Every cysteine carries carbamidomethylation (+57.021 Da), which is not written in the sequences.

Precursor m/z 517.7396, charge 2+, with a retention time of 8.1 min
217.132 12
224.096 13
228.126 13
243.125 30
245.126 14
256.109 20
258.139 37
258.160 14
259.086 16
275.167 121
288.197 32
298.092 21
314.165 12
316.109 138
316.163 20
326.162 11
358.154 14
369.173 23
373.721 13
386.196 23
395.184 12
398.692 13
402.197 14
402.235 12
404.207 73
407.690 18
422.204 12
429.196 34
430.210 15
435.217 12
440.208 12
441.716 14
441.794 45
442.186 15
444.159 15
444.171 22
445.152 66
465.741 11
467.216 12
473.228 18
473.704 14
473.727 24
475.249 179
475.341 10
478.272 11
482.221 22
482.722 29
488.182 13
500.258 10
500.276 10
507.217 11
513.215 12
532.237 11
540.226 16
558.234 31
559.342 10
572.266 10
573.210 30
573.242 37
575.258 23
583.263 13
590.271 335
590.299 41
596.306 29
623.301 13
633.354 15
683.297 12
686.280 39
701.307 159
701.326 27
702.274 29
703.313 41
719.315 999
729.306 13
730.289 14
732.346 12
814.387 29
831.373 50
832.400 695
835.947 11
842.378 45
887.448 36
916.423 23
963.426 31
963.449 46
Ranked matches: {"AMIEDAEQK": "very high, 99%"}
PTMs: none | Molecular formula: C42H71N11O17S | Theoretical neutral mass: 1033.4750 Da | Precursor mass error: -10.0 ppm | Share of listed intensity explained: 73% | Cleavages seen: 7 of 8 | Order taken from the database: Q8-K9
Fragment matches: y2-NH3 (258.139), y2 (275.167), EDA internal (316.109), b3 (316.163), IED internal (358.154), y3-H2O (386.196), y3 (404.207), y7-H2O++ (407.690), IEDA internal (429.196), DAEQ internal (444.171), EDAE internal (445.152), y8-H2O++ (473.228), y8-NH3++ (473.704), y4 (475.249), y8++ (482.221), y5-H2O (572.266), y5-NH3 (573.242), y5 (590.271), y6-H2O (701.307), y6-NH3 (702.274), y6 (719.315), y7-H2O (814.387), y7 (832.400), y8 (963.449)

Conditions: The sample was digested using trypsin.